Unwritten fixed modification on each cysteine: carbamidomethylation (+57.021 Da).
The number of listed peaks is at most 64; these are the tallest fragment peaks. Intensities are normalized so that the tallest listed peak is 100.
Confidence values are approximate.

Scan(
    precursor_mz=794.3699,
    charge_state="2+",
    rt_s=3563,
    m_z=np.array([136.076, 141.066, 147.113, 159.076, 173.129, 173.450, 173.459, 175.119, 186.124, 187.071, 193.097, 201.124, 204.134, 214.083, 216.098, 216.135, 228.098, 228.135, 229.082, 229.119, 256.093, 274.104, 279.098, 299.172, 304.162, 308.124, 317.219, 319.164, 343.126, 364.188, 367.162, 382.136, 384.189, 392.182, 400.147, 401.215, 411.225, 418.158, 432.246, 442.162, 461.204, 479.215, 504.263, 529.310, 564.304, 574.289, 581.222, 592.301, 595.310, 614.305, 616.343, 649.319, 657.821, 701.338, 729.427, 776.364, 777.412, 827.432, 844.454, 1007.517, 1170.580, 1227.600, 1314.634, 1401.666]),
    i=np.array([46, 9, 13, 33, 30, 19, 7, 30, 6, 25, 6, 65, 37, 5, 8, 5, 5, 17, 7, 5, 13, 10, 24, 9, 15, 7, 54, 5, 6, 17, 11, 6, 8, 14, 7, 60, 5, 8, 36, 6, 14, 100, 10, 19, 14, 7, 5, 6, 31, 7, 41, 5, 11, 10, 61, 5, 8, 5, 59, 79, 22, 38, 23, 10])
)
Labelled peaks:
* 136.076 = immonium Y
* 159.076 = a2
* 173.129 = int. LS-CO
* 175.119 = y1
* 187.071 = b2
* 201.124 = int. LS
* 216.135 = int. SK
* 229.119 = int. DL
* 256.093 = b3-H2O
* 274.104 = b3
* 279.098 = int. YD
* 304.162 = y2
* 308.124 = int. SGY
* 343.126 = b4-H2O
* 384.189 = y3-NH3
* 392.182 = int. YDL
* 400.147 = b5-H2O
* 401.215 = y3
* 418.158 = b5
* 442.162 = int. YYD
* 479.215 = int. YDLS
* 504.263 = y8++
* 529.310 = y4
* 581.222 = b6
* 614.305 = y10++
* 616.343 = y5
* 657.821 = y11++
* 701.338 = y12++
* 729.427 = y6
* 827.432 = y7-NH3
* 844.454 = y7
* 1007.517 = y8
* 1170.580 = y9
* 1227.600 = y10
* 1314.634 = y11
* 1401.666 = y12
Top candidate: N(deam)ASSGYYDLSKPER
Conf.: secure, 98%
PTMs: deamidation on N1
Calculated monoisotopic mass: 1586.7213 Da
Mass error: +2.5 ppm
Explained intensity: 71%
Backbone bonds with an ion: 12 of 13
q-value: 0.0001
Residues the ladder does not order: N1-A2

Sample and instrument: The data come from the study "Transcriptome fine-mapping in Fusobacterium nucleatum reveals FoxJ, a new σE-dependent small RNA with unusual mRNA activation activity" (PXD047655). The biological source of the sample is Fusobacterium nucleatum subsp. nucleatum ATCC 23726. Sample conditions: strain: ATCC 23726; material: cells; genome: NZ_CP028109.1. Enzymatic digestion was performed using trypsin. The mass spectrometer used was Orbitrap Fusion, with HCD as the fragmentation method.